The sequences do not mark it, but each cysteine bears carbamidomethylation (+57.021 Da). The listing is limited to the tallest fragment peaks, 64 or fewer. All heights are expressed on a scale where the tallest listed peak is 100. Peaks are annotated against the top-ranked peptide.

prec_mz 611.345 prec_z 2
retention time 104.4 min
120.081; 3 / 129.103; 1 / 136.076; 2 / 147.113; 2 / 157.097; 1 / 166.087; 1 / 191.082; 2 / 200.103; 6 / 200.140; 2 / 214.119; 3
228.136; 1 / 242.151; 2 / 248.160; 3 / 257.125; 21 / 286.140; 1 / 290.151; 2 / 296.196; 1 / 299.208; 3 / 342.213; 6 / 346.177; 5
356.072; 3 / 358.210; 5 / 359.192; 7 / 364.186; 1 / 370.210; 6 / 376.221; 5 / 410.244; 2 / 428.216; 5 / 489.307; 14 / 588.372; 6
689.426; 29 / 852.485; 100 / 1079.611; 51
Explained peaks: 147.113 = y1+, 248.160 = y2+, 376.221 = y3+, 489.307 = y4+, 588.372 = y5+, 689.426 = y6+, 852.485 = y7+, 1079.611 = y10+, 200.103 = b2+, 257.125 = b3+, 370.210 = b4+, 129.103 = y1-H2O+, 358.210 = y3-H2O+, 359.192 = y3-NH3+, 342.213 = a4+, 228.136 = int(GGI), 242.151 = int(LQ), 346.177 = int(YTV-H2O), 364.186 = int(YTV), 136.076 = Imm-Y
Putative peptide: (carb)-VGGIYTVLQTK (prob. 0.45); else (carb)-VGGIYTVIQTK (prob. 0.45)
I/L variants: identical fragment masses.
Precursor neutral mass: 1220.675 Da

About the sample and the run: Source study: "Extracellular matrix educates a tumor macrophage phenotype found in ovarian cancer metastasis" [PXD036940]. In terms of species, the sample is from Homo sapiens. Sample details: clinical group: ovarian cancer metastasis; extract: ECM enrichment, urea solubilization, trypsin digest. Enzyme: trypsin. What were the spectra measured on? Q Exactive.